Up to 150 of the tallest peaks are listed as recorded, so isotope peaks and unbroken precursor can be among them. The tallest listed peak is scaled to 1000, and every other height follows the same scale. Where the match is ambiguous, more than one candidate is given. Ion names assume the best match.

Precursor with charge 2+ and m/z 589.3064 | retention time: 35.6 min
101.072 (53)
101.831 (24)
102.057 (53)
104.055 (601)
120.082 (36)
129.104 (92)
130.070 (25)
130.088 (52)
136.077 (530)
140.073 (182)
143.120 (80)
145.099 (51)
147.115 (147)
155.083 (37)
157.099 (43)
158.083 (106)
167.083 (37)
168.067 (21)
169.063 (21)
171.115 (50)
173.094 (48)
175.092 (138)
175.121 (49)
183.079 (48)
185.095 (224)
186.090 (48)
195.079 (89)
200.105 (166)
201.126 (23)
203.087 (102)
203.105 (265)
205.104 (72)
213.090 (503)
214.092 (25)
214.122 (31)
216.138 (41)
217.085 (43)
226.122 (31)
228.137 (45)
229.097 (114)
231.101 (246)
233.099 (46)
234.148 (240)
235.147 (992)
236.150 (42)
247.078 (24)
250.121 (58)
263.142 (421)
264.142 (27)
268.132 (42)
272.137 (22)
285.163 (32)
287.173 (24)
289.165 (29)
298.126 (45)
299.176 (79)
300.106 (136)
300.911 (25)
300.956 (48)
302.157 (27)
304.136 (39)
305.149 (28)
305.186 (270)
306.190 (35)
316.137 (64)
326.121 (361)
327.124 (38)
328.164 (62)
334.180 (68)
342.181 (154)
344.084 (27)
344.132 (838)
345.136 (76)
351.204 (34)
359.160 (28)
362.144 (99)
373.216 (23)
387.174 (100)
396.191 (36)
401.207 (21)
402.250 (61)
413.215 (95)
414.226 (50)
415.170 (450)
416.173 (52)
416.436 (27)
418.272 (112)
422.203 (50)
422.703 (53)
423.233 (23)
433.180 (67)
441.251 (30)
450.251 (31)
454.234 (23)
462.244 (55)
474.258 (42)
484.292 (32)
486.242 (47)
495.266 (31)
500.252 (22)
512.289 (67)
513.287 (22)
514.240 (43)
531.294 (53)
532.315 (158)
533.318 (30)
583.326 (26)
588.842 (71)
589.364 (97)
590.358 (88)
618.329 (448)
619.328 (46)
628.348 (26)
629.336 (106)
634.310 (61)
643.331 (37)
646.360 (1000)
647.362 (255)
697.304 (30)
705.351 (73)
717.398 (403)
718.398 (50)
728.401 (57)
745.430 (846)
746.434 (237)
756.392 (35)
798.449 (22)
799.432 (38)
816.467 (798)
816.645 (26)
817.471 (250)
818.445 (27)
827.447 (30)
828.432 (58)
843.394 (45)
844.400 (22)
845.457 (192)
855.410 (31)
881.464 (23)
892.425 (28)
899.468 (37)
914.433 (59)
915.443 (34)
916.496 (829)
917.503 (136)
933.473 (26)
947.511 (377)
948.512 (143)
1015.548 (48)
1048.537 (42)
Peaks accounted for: {"102.057": "a1", "104.055": "imm M", "129.104": "y1-H2O", "130.088": "y1-NH3", "143.120": "int(AV-CO)", "147.115": "y1", "171.115": "int(AV)", "175.092": "int(MA-CO)", "203.087": "int(MA)", "203.105": "a2", "205.104": "int(TM-CO)", "213.090": "b2-H2O", "214.092": "b2-H2O 13C", "214.122": "int(VN)", "216.138": "y2-H2O", "228.137": "int(NL)", "229.097": "int(NN)", "231.101": "b2", "233.099": "int(TM)", "234.148": "y2", "287.173": "y3-H2O", "299.176": "int(NLA)", "302.157": "int(MAV)", "304.136": "int(TMA)", "305.186": "y3", "306.190": "y3 13C", "328.164": "int(VNN)", "342.181": "int(NNL)", "344.132": "b3-H2O", "345.136": "b3-H2O 13C", "362.144": "b3", "373.216": "y7++", "415.170": "b4-H2O", "416.173": "b4-H2O 13C", "418.272": "y4", "433.180": "b4", "441.251": "int(VNNL)", "474.258": "y9++", "514.240": "b5-H2O", "532.315": "y5", "533.318": "y5 13C", "628.348": "y6-H2O", "629.336": "y6-NH3", "646.360": "y6", "647.362": "y6 13C", "728.401": "y7-NH3", "745.430": "y7", "746.434": "y7 13C", "798.449": "y8-H2O", "816.467": "y8", "817.471": "y8 13C", "855.410": "b8-H2O", "947.511": "y9", "948.512": "y9 13C"}
Likeliest peptide: ETMAVNNLASK [0.99]
Molecular formula: C48H84N14O18S; Calculated monoisotopic mass: 1176.5809 Da; Backbone bonds with an ion: 9 of 10; Observed mass: 1176.598 Da; Order not shown by the fragments: E1-T2
Probable second peptide in the scan: YVAQVSEINR, 2+, precursor 589.82. Ions: y1 175.121, b2 263.142, y2 289.165, b3 334.180, y3 402.250, b4 462.244, y4 531.294, y5 618.329, y6 717.398, y7 845.457, y8 916.496

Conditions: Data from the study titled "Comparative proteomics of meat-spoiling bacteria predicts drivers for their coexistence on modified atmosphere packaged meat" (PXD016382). Sample conditions: material: bacterial cells; medium: meat simulation medium; time: exponential growth phase. The proteins had been digested by trypsin. Run on Q Exactive HF-X, fragmented with HCD.